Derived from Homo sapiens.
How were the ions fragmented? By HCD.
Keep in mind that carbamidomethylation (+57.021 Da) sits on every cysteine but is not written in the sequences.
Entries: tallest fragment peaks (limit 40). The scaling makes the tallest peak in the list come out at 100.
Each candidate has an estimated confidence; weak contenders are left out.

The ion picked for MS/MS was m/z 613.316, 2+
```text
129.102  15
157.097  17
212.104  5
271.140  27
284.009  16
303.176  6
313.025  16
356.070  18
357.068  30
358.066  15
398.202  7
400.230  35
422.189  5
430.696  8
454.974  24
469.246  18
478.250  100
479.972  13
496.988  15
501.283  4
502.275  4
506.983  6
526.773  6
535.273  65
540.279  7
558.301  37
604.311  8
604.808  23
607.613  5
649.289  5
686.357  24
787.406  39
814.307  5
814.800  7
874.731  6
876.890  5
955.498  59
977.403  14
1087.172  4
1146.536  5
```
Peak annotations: 129.102 [a2] | 157.097 [b2] | 212.104 [internal NP] | 271.140 [b3] | 303.176 [y3] | 398.202 [internal PATQ] | 400.230 [y4] | 469.246 [y10-H2O²⁺] | 478.250 [y10²⁺] | 501.283 [y5] | 535.273 [y11²⁺] | 540.279 [b6] | 558.301 [y6] | 604.311 [prec-H2O²⁺] | 604.808 [prec-NH3²⁺] | 686.357 [y7] | 787.406 [y8] | 955.498 [y10]
Ranking:
1. GVNPATQGTPAGR: 99%
Mods: none
Explained intensity: 68%
Cleavages seen: 8 of 12
Protein's organism: Homo sapiens
Observed mass: 1224.617 Da
Order not fixed by the main ion series: G1-V2, P4-A5, A11-R13